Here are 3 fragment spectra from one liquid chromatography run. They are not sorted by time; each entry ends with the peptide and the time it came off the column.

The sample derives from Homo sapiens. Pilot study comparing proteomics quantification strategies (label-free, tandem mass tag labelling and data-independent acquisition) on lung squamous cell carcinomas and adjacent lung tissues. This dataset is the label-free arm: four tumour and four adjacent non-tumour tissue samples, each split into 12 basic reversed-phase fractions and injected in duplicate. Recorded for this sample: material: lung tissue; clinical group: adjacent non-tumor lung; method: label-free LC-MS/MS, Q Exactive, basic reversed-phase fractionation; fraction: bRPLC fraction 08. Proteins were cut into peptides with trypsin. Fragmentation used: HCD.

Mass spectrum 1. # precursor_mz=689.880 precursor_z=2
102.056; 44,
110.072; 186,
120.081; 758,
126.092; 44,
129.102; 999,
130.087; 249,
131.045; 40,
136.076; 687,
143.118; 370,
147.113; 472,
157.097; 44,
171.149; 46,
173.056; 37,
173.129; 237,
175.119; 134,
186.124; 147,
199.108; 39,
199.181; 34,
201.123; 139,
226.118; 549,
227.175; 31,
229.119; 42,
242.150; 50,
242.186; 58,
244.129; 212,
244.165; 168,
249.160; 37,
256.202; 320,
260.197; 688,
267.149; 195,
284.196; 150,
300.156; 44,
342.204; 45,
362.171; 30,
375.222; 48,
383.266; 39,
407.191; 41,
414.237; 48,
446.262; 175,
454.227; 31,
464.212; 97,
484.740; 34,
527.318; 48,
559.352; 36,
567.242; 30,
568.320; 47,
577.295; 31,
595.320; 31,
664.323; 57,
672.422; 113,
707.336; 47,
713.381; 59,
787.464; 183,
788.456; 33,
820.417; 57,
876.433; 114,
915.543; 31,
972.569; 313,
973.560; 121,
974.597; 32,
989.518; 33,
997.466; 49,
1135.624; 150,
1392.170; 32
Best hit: (carb)-SLYGKDLIADLK (0.99)
Ions assigned: 129.102 y1-H2O; 130.087 y1-NH3; 131.045 b1; 136.076 imm(Y); 147.113 y1; 186.124 int GK; 199.181 int LI-CO; 201.123 int DL-CO; 226.118 b2-H2O; 227.175 int LI; 229.119 int DL; 242.186 y2-H2O; 244.129 b2; 260.197 y2; 300.156 int IAD; 342.204 int DLI; 375.222 y3; 407.191 b3; 414.237 int GKDL; 446.262 y4; 464.212 b4; 559.352 y5; 568.320 y10++; 672.422 y6; 707.336 b6; 787.464 y7; 820.417 b7; 915.543 y8; 972.569 y9; 1135.624 y10
Eluted at 46.4 min

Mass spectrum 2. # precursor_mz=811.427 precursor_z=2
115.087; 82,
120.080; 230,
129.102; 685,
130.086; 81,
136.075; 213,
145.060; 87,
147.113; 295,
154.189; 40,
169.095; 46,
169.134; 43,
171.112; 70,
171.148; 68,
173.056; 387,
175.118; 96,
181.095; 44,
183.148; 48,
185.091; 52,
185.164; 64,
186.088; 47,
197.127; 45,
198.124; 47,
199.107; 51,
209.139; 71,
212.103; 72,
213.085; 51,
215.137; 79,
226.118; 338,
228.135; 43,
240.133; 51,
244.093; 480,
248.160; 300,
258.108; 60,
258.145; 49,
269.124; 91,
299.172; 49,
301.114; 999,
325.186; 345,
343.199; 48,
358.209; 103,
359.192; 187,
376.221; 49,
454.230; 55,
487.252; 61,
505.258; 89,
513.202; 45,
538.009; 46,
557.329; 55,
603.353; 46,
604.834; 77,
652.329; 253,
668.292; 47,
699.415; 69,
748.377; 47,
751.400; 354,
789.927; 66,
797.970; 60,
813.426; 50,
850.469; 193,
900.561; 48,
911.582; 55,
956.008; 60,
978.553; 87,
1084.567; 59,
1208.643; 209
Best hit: (carb)-EAGITEKVVFEQTK (0.99)
Ions assigned: 120.080 imm(F); 129.102 y1-H2O; 130.086 y1-NH3; 145.060 a1; 147.113 y1; 171.112 int GI; 173.056 b1; 197.127 int IT-H2O; 215.137 int IT; 240.133 int EK-H2O; 244.093 b2; 248.160 y2; 258.108 int EQ; 258.145 int EK; 301.114 b3; 343.199 int AGIT; 358.209 y3-H2O; 359.192 y3-NH3; 376.221 y3; 487.252 y4-H2O; 505.258 y4; 604.834 y10++; 652.329 y5; 751.400 y6; 850.469 y7; 978.553 y8; 1208.643 y10
Eluted at 32.0 min

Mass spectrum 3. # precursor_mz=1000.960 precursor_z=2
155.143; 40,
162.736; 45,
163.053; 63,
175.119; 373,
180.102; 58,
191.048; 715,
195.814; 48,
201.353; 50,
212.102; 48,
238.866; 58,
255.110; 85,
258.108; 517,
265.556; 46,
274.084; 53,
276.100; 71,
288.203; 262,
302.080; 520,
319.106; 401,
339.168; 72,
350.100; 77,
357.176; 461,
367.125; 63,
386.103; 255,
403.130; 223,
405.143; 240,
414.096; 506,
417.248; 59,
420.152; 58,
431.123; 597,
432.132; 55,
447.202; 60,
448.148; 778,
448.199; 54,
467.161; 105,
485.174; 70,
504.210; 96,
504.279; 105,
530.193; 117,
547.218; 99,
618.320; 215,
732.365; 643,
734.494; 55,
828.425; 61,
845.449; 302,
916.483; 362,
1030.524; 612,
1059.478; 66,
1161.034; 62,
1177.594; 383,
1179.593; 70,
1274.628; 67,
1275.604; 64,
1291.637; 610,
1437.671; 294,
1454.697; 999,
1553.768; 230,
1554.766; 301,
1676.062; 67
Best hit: (carb)-M(ox)QEVYNFNAINNSEIR (0.99)
Ions assigned: 163.053 a1; 175.119 y1; 191.048 b1; 255.110 b2-CH4SO; 258.108 int QE; 288.203 y2; 302.080 b2-NH3; 319.106 b2; 339.168 int QEV-H2O; 357.176 int QEV; 417.248 y3; 420.152 a3; 431.123 b3-NH3; 448.148 b3; 504.279 y4; 530.193 b4-NH3; 547.218 b4; 618.320 y5; 732.365 y6; 828.425 y7-NH3; 845.449 y7; 916.483 y8; 1030.524 y9; 1177.594 y10; 1291.637 y11; 1437.671 y12-NH3; 1454.697 y12; 1553.768 y13; 1554.766 y13 M+1
Eluted at 55.4 min